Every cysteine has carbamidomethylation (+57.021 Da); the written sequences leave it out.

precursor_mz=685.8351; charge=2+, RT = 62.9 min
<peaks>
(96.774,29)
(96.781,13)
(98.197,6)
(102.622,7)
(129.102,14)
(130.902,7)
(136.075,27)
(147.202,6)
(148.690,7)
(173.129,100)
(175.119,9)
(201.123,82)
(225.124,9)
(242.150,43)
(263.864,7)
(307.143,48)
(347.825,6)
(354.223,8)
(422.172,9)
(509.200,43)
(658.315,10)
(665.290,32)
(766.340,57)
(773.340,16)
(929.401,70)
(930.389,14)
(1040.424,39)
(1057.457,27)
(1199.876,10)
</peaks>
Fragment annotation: y2 307.14, y3 422.17, y4 509.20, y6 665.29, y7 766.34, y8 929.40, y9 1057.46, b2 201.12, y1-H2O 129.10, y9-NH3 1040.42, a2 173.13, internal IQ 242.15, imm. Y 136.08
Best hit: SIIQYTGVSDCK (confidence 99%)
Monoisotopic mass: 1369.6548 Da; Mass error: +0.6 ppm; Explained intensity: 78%; Backbone bonds with an ion: 8 of 11; Protein: Aspartyl/glutamyl-tRNA(Asn/Gln) amidotransferase subunit B (gatB, O30509); Residues: 173-184; Organism: Bacillus subtilis; Neutral mass: 1369.656 Da; Order not fixed by the main ion series: S1-I2, G7-V8, C11-K12

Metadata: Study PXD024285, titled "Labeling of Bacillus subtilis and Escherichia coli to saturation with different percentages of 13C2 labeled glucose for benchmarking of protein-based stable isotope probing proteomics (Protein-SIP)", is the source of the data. Species listed for the study: Escherichia coli and Bacillus subtilis subsp. subtilis 6051-HGW. Sample conditions: strain: ATCC 6051; material: cells; medium: Bacillus minimal medium with glucose; treatment: glucose-2-13C labeling; dose: 0% 13C2 glucose (natural abundance). Digestion: trypsin. Which instrument and fragmentation? Q Exactive Plus and HCD.